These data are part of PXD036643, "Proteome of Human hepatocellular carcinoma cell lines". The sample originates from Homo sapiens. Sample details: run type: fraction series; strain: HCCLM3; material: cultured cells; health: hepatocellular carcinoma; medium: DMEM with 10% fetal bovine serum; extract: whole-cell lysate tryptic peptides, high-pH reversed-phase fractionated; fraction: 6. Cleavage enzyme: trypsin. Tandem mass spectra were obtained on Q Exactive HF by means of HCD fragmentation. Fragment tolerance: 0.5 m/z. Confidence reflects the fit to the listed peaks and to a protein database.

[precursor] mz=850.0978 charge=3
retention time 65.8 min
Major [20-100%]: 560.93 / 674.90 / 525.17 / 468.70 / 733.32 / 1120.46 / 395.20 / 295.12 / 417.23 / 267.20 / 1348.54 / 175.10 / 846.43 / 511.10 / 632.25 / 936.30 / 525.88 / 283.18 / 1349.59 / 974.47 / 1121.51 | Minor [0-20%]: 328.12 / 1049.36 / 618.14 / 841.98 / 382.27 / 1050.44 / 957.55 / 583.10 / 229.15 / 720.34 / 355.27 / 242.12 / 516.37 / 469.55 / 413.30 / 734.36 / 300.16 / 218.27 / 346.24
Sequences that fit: {"LDGHC[Carbamidomethyl]HSELAIDIIQITSQAQAK": "99%"}
Modifications: carbamidomethylation on C5; Molecular formula: C108H178N32O37S; Explained intensity: 70%; Cleavages seen: 13 of 22; From protein: Tumor necrosis factor alpha-induced protein 2 (TNFAIP2, Q03169); Neutral mass: 2547.272 Da; Order not fixed by the main ion series: L1-D2, G3-C5, S7-E8, I11-D12, S18-Q19, Q21-K23
Ions assigned: b2 229.15; y3-H2O 328.12; y3 346.24; a4 or b7-H2O^2 395.20; y4 417.23; b8^2 468.70; b9^2 525.17; b14^3 525.88; b10^2 560.93; b5 583.10; y6 632.25; b12^2 674.90; b6 720.34; y7 733.32; y7+i 734.36; y8 846.43; b8 936.30; y9 974.47; b9 1049.36; b10 1120.46; b10+i 1121.51; b12 1348.54; b12+i 1349.59